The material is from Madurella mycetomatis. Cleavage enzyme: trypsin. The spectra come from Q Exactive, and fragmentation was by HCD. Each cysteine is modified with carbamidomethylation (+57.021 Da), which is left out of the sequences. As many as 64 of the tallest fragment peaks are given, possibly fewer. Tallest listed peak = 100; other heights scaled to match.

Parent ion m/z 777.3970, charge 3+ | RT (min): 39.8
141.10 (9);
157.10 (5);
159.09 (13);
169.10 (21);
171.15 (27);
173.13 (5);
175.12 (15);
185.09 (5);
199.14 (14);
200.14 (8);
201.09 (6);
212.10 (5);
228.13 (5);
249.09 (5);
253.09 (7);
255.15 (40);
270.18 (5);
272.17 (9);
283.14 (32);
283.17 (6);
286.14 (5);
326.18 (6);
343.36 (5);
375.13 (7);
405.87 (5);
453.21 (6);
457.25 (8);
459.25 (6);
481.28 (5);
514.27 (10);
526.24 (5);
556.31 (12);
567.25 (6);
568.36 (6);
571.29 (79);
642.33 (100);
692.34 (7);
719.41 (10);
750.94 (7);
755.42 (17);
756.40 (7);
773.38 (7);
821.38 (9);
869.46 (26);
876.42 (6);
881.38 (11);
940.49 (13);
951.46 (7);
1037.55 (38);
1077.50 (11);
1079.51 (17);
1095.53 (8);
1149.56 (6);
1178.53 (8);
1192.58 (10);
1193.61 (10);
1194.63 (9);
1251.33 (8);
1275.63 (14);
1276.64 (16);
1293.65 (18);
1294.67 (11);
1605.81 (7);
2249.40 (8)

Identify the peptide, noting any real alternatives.
VVAENNLSHDLTPANIAGGGGAPR (firm, 99%)

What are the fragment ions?
y(1) (175.12); y(2) (272.17); y(5) (457.25); y(6) (514.27); y(7) (571.29); y(8) (642.33); y(9) (755.42); y(10) (869.46); y(11) (940.49); y(12) (1037.55); b(2) (199.14); b(3) (270.18); b(10) (1079.51); b(11) (1192.58); b(12) (1293.65); y(2)-NH3 (255.15); y(3)-NH3 (326.18); b(12)-H2O (1275.63); b(12)-NH3 (1276.64); a(2) (171.15); internal PA-CO (141.10); internal PA (169.10); internal NL-CO (200.14); internal AE (201.09); internal NL (228.13); internal HD (253.09); internal PAN (283.14); internal LSHD (453.21)

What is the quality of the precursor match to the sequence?
Calculation gives m/z 777.3998, hence an error of -3.6 ppm.

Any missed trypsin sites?
No site was missed.